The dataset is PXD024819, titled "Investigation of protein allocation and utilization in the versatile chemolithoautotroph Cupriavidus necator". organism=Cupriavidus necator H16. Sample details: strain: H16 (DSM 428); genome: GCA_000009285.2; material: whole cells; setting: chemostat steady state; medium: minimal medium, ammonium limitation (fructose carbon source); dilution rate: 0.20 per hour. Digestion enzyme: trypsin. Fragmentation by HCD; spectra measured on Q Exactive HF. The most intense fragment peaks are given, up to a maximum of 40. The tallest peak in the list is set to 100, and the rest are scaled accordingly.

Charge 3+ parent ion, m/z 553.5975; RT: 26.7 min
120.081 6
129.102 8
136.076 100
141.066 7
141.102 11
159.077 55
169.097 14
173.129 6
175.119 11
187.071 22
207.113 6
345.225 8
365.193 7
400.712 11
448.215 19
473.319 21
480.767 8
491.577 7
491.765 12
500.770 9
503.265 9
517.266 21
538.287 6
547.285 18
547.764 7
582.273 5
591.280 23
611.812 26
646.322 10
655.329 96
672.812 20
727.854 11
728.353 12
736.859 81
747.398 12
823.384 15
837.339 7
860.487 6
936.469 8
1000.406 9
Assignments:
mz,ion
473.319,y4
480.767,y8++
611.812,y10++ +FD
655.329,y11++ +S
736.859,y12++ +Y
491.577,y12+++
187.071,b2 +DA
129.102,y1-H2O
646.322,y11-H2O++
727.854,y12-H2O++
728.353,y12-NH3++
159.077,a2
120.081,imm(F)
136.076,imm(Y)
Possible identities: {"DAYSFDRDTDGLRK": "highly likely, 90%"}
Modifications: none
Formula: C70H107N21O26
Calculated monoisotopic mass: 1657.7696 Da
Precursor error: +0.6 ppm
Matched intensity: 62%
Bond coverage: 5 of 13
Protein: Proline--tRNA ligase (proS, Q0K6Q0)
Residues whose order the peaks leave open: D1-A2, F5-D6, R7-D10, G11-K14